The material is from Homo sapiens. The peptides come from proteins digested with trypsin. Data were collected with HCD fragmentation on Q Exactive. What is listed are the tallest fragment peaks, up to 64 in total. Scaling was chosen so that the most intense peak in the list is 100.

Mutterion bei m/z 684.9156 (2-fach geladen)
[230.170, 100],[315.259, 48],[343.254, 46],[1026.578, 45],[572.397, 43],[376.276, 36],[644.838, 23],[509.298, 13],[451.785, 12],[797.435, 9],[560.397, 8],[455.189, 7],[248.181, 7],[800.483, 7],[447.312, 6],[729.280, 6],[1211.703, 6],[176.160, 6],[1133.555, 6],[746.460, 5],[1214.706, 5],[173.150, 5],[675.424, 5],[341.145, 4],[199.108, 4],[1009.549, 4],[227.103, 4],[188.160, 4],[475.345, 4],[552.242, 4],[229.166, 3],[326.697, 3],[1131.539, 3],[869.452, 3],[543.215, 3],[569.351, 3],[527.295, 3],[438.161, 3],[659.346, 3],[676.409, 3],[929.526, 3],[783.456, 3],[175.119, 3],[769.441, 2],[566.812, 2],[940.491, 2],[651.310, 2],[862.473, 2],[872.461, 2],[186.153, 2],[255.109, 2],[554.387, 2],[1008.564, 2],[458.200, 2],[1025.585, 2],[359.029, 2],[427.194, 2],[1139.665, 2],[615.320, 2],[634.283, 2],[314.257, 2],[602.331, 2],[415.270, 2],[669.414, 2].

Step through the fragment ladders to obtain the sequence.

The precursor's neutral mass is 1367.817 Da, given m/z 684.9156 and charge 2+.

Reading the y ions from the C-terminus, with water plus a proton (19.018) as the start:
y1 376.276: +357.258 = K(+229.16)
y2 475.345: +99.069 = V
y3 572.397: +97.052 = P
y5 800.483: +228.086 = a gap that could be M + P, or N + N
y6 929.526: +129.043 = E
y7 1026.578: +97.052 = P
From: last y ion; to: whole peptide (MH+); difference: 342.25 = L/I with the terminal +229.16

b series, read from the N-terminus, starting from a proton (1.007):
b1 343.254: +342.247 = L/I with the terminal +229.16
b3 569.351: +226.097 = a gap that could be E + P
b5 797.435: +228.084 = a gap that could be M + P, or N + N
Mass difference, last b ion to MH+ minus H2O: 553.38 = unidentified residues

Sequence with mass gaps: [+229.1629]-LPE[228.084 Da]PVK[+229.1629]. Mass does not tell L from I, so L stands for either.

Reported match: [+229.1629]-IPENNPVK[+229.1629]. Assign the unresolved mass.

The gap of 228.084 is NN, calculated 228.086.
Peptide mass: 1367.818 Da (calculated).

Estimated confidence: 99%
Ions assigned: 376.28: y1 +K[+229.1629]; 475.35: y2 +V; 572.40: y3 +P; 800.48: y5 +NN; 929.53: y6 +E; 1026.58: y7 +P; 343.25: b1 +[+229.1629]-I; 569.35: b3 +PE; 797.44: b5 +NN; 554.39: y3-H2O; 669.41: y4-NH3; 783.46: y5-NH3; 1008.56: y7-H2O; 1009.55: y7-NH3; 315.26: a1; 769.44: a5; 676.41: precursor-NH3^2+; 199.11: PE-CO internal; 227.10: PE internal; 341.15: PEN internal; 455.19: PENN internal; 552.24: PENNP internal; 651.31: PENNPV internal; 230.17: intact tag